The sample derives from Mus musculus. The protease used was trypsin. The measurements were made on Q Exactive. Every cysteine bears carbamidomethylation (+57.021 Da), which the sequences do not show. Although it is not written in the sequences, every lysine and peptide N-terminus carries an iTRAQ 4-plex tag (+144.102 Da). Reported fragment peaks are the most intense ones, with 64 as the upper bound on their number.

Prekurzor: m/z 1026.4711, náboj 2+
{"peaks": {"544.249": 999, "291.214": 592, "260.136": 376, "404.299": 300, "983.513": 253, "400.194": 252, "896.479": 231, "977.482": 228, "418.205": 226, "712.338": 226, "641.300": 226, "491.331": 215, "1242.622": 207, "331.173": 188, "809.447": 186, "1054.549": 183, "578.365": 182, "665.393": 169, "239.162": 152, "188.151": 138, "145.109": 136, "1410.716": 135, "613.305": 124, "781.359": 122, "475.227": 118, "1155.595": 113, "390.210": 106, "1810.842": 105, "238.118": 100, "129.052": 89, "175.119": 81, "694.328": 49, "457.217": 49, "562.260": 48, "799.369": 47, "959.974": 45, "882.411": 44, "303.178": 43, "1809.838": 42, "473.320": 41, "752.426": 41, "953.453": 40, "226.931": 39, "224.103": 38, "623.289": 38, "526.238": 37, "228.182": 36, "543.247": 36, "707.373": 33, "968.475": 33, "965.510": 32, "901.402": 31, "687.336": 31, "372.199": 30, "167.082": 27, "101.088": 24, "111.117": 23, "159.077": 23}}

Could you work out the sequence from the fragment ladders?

Precursor m/z 1026.4711 at 2+ works out to 2050.928 Da neutral mass.

y ladder from the C-terminus, baseline water + proton = 19.018:
y1 291.214: +272.196 = K(+144.10)
y2 404.299: +113.085 = L/I
y3 491.331: +87.032 = S
y4 578.365: +87.034 = S
y5 665.393: +87.028 = S
y6 752.426: +87.033 = S
y7 809.447: +57.021 = G
y8 896.479: +87.032 = S
y9 983.513: +87.034 = S
y10 1054.549: +71.036 = A
y11 1155.595: +101.046 = T
y12 1242.622: +87.027 = S
y14 1410.716: +168.094 = tentatively A + P, order unknown
Remaining mass between the last y ion and MH+: 641.22 = an unresolved gap

b series (read from the N-terminus; start 1.007, a proton):
b1 260.136: +259.129 = D with the terminal +144.10
b2 331.173: +71.037 = A
b3 418.205: +87.032 = S
b4 475.227: +57.022 = G

Given the precursor mass, the b ion at 475.227 and the y ion at 1410.716 break bonds that are 167.00 apart: S(+79.97)

Putting the steps together: DASGS[Phospho]<gap 168.094>STASSGSSSSLK. This is not a full sequence. L stands for leucine or isoleucine, which have the same mass.

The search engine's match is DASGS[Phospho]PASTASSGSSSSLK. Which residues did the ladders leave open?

168.094 Da is PA, whose residues add up to 168.090.
Peptide mass: 2050.930 Da (calculated).

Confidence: 0.98
Peak labels: 544.249 (b(5)-H3PO4) | 291.214 (y(1)) | 260.136 (b(1)) | 404.299 (y(2)) | 983.513 (y(9)) | 400.194 (b(3)-H2O) | 896.479 (y(8)) | 977.482 (parent-H3PO4^2+) | 418.205 (b(3)) | 712.338 (b(7)-H3PO4) | 641.300 (b(6)-H3PO4) | 491.331 (y(3)) | 1242.622 (y(12)) | 331.173 (b(2)) | 809.447 (y(7)) | 1054.549 (y(10)) | 578.365 (y(4)) | 665.393 (y(5)) | 145.109 (whole tag) | 1410.716 (y(14)) | 613.305 (y(12)-NH3^2+) | 475.227 (b(4)) | 1155.595 (y(11)) | 390.210 (a(3)) | 457.217 (b(4)-H2O) | 799.369 (b(8)-H3PO4) | 303.178 (a(2)) | 473.320 (y(3)-H2O) | 752.426 (y(6)) | 965.510 (y(9)-H2O) | 159.077 (internal AS)